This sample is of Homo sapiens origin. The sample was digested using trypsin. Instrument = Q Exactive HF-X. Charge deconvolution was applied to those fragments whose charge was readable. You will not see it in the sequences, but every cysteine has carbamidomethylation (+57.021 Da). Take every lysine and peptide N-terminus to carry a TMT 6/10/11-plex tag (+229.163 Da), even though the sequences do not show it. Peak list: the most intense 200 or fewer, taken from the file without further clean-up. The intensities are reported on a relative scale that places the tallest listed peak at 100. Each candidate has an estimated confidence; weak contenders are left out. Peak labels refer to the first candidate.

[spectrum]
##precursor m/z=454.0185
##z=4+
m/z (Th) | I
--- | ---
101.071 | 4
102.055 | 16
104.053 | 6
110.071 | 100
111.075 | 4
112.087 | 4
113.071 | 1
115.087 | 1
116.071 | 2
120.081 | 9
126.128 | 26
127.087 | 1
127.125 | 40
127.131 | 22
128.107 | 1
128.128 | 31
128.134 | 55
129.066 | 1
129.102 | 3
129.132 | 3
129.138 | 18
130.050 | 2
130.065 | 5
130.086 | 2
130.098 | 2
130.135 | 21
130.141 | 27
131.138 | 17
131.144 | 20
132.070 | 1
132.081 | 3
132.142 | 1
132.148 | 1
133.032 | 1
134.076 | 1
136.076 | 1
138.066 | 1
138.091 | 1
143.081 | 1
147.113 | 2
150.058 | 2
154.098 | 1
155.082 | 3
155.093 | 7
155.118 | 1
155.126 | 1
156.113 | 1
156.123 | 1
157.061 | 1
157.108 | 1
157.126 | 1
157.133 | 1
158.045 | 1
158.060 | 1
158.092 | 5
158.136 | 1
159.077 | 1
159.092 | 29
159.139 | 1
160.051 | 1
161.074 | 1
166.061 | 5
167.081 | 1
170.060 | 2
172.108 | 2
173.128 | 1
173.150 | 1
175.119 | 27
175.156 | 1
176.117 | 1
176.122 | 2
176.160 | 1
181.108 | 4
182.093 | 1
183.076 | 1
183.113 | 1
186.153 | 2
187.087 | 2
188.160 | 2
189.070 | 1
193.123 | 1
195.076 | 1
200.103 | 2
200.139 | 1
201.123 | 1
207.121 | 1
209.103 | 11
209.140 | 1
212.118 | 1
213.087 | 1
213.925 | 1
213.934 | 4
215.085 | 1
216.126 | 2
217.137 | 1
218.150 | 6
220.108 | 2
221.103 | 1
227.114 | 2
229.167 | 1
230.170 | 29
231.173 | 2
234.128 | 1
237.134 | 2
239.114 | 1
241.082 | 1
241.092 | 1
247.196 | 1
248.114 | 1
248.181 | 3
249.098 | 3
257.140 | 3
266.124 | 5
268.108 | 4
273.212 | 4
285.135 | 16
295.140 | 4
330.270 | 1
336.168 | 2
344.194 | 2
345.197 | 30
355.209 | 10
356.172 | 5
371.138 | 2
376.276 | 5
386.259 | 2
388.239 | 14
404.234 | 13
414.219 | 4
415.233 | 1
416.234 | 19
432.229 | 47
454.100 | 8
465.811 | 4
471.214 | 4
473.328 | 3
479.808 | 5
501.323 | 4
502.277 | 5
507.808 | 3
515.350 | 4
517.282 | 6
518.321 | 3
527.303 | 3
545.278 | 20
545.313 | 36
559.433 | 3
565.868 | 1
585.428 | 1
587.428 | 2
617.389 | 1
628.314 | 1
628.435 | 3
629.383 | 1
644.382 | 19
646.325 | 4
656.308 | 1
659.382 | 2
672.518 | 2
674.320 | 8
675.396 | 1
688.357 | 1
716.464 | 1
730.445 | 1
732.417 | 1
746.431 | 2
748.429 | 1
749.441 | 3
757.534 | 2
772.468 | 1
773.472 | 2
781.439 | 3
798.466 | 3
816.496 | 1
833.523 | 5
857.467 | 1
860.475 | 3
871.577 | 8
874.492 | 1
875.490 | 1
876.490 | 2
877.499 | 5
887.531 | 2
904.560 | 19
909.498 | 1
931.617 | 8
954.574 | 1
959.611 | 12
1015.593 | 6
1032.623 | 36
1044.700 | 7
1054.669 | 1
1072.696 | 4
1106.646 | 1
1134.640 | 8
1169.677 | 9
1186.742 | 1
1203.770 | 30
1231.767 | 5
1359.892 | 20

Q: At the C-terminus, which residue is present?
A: Arginine, R.

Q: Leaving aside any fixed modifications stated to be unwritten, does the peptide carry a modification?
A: No reportable modification.

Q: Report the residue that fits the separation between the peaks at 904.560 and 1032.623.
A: The observed gap, 128.063, agrees with the residue mass of glutamine (Q), 128.059.

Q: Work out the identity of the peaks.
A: 101.071 = imm Q, 104.053 = imm M, 110.071 = imm H, 111.075 = imm H M+1, 112.087 = imm R-NH3, 126.128 = reporter ion, 127.125 = reporter ion, 127.131 = reporter ion, 128.128 = reporter ion, 128.134 = reporter ion, 129.066 = internal AG, 129.132 = reporter ion, 129.138 = reporter ion, 130.135 = reporter ion, 130.141 = reporter ion, 131.138 = reporter ion, 131.144 = reporter ion, 157.108 = y1-H2O, 158.092 = y1-NH3, 161.074 = internal GM-CO, 172.108 = internal QA-CO, 173.128 = internal SI-CO, 175.119 = y1, 176.122 = y1 M+1, 183.113 = internal SI-H2O, 189.070 = internal GM, 200.103 = internal QA, 201.123 = internal SI, 209.140 = internal VH-CO, 230.170 = whole tag, 231.173 = whole tag M+1, 237.134 = internal VH, 266.124 = internal HQ, 345.197 = b1, 404.234 = a2, 414.219 = b2-H2O, 432.229 = b2, 515.350 = y2-NH3, 527.303 = b3-H2O, 545.313 = b3, 628.435 = y3-NH3, 644.382 = b4, 781.439 = b5, 816.496 = y5-NH3, 833.523 = y5, 887.531 = y6-NH3, 904.560 = y6, 909.498 = b6, 1015.593 = y7-NH3, 1032.623 = y7, 1169.677 = y8

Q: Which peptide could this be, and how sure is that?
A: DSIVHQAGMLKR (firm)